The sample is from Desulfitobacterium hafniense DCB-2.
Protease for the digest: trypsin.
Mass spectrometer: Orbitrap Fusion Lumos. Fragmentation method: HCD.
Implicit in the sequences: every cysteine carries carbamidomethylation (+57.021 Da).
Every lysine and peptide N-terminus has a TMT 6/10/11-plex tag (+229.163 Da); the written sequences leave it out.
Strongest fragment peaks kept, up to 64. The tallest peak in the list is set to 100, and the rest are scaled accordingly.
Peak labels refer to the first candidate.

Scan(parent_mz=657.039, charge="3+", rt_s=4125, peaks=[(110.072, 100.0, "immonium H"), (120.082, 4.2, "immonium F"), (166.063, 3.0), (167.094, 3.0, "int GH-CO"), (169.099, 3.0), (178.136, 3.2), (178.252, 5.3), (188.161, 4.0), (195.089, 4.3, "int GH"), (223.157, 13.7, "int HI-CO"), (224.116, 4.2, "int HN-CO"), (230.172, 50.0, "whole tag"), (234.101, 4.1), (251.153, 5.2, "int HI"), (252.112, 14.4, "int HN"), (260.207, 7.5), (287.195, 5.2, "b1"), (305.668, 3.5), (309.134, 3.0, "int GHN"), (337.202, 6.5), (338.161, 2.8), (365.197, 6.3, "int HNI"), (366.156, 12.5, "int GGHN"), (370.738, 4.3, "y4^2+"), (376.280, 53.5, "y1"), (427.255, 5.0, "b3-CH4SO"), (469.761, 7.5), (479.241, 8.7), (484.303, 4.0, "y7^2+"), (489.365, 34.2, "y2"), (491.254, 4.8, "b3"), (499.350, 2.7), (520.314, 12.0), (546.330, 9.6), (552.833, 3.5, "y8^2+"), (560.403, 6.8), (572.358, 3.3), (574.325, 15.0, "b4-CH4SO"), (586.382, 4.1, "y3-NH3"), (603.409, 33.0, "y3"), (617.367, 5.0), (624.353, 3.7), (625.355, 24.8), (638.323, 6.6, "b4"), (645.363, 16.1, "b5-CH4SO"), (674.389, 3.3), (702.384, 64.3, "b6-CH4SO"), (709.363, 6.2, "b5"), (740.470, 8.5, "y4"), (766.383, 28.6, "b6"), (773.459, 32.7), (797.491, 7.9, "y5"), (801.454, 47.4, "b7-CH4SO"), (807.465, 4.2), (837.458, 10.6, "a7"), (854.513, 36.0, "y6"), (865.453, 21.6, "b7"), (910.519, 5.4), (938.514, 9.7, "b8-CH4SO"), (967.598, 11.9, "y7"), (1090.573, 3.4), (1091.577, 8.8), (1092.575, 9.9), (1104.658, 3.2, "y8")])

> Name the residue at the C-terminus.
K (lysine).

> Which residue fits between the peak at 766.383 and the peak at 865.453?
The gap is 99.070, which matches valine (V), residue mass 99.068.

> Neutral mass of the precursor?
First m/z − 1.00728, then × 3: 1968.095 Da.

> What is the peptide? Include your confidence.
GM[Oxidation]GFAGVHIGGHNIK
How sure: 0.99

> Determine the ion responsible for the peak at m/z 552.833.
At m/z 552.833 the ion is y8^2+, which denotes the last 8 residues (HIGGHNIK), charge 2+.

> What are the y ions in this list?
y1, y2, y3, y4, y5, y6, y7 and y8.

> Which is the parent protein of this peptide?
Methylenetetrahydrofolate reductase (Dhaf_0077, B8FY41), residues 283 to 297.